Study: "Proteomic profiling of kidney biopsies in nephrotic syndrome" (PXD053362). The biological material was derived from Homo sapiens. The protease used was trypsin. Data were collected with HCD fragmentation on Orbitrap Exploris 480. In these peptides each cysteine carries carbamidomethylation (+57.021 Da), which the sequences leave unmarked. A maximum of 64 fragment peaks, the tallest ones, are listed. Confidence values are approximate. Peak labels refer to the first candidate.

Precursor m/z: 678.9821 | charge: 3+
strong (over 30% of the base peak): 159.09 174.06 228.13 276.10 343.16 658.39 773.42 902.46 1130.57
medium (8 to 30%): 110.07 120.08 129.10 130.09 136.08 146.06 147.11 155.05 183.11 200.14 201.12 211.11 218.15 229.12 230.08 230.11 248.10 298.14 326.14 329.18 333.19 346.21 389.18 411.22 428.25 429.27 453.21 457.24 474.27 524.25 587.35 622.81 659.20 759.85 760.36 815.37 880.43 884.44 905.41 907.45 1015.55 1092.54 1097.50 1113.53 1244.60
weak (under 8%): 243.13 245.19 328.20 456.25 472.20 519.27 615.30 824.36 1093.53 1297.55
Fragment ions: [(147.11, "y1 +K"), (333.19, "y2 +W"), (519.27, "y3 +W"), (907.45, "y7"), (1092.54, "y9 +GQ"), (615.30, "y10²⁺ +H"), (759.85, "y13²⁺ +SSD"), (880.43, "y15²⁺ +LQ"), (276.10, "b2 +GW[Dioxidation]"), (389.18, "b3 +L"), (472.20, "b8²⁺"), (129.10, "y1-H2O"), (130.09, "y1-NH3"), (815.37, "y14-NH3²⁺"), (248.10, "a2"), (329.18, "LQS internal"), (110.07, "immonium H"), (159.09, "immonium W"), (760.36, "y13²⁺ iso1")]
Leading candidate: GW[Dioxidation]LQSSDHGQTSSLWWK
Confidence in the match: 0.90
Other possibilities: -
Modified residues: dioxidation on W2 | Chemical formula: C91H127N25O29 | Intensity explained: 26% | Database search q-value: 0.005 | Taxon: Homo sapiens | Measured neutral mass: 2033.924 Da | Order not shown by the fragments: G1-W2, S5-D7, G9-Q10, T11-L14